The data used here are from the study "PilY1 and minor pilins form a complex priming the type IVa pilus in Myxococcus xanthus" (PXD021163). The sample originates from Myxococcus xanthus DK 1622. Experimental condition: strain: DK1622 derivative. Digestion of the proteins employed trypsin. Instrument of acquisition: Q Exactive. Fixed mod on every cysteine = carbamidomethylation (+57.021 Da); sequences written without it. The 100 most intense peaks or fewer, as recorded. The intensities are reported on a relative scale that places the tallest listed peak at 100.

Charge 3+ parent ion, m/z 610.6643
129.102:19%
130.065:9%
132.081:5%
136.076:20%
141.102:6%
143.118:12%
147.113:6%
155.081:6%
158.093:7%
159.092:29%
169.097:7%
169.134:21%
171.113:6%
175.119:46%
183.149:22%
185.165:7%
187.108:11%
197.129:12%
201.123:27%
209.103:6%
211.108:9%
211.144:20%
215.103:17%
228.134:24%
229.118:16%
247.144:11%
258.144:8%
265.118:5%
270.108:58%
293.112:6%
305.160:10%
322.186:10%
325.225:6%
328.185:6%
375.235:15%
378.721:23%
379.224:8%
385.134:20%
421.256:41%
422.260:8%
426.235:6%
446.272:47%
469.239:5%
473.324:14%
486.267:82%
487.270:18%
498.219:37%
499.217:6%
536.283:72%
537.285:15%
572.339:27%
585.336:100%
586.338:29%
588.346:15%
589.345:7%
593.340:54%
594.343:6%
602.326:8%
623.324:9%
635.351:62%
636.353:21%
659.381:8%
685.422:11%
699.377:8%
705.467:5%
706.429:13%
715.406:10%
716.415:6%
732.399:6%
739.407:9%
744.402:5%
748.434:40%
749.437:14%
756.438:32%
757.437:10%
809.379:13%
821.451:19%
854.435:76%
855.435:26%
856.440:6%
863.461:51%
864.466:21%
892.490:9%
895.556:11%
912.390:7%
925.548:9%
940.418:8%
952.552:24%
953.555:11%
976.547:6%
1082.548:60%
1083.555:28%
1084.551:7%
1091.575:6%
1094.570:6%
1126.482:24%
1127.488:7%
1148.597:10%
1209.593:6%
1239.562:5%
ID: RLTDVPGDLDLVDVFR
Match probability: 0.99
Modified residues: none | Monoisotopic mass: 1828.9683 Da | Precursor mass error: +1.5 ppm | Share of listed intensity explained: 57% | Cleavages seen: 12 of 15 | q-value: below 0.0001 | Protein match: CoA binding domain protein (MXAN_1966, Q1DAX2) | Position in protein: 74-89 | Protein's organism: Myxococcus xanthus | Neutral mass: 1828.971 Da | Residues whose order the peaks leave open: R1-D4
Labelled peaks: [(585.336, "b5"), (486.267, "b4"), (854.435, "b8"), (536.283, "y4"), (635.351, "y5"), (1082.548, "b10"), (270.108, "int. PGD"), (863.461, "y7"), (175.119, "y1"), (421.256, "y3"), (748.434, "y6"), (498.219, "int. PGDLD"), (586.338, "b5 iso1"), (1083.555, "b10 iso1"), (201.123, "int. DL-CO"), (855.435, "b8 iso1"), (169.134, "int. VP-CO"), (636.353, "y5 iso1"), (864.466, "y7 iso1"), (487.270, "b4 iso1"), (229.118, "int. DL"), (537.285, "y4 iso1"), (749.437, "y6 iso1"), (197.129, "int. VP"), (247.144, "int. VF"), (1148.597, "y10"), (322.186, "y2"), (305.160, "y2-NH3"), (739.407, "b7"), (623.324, "y11 2+"), (422.260, "y3 iso1"), (158.093, "y1-NH3"), (1084.551, "b10 iso2"), (976.547, "y8"), (856.440, "b8 iso2"), (155.081, "int. PG"), (1091.575, "y9"), (469.239, "b4-NH3")]
Looks chimeric with: VDIASHDAMADLFASLR, 3+, precursor 611.31. Ions: b2 215.103, b3 328.185, y3 375.235, y4 446.272, y5 593.340, y6 706.429, b8 809.379, y7 821.451, y8 892.490, b9 940.418, y10 1094.570, b11 1126.482, y11 1209.593, b12 1239.562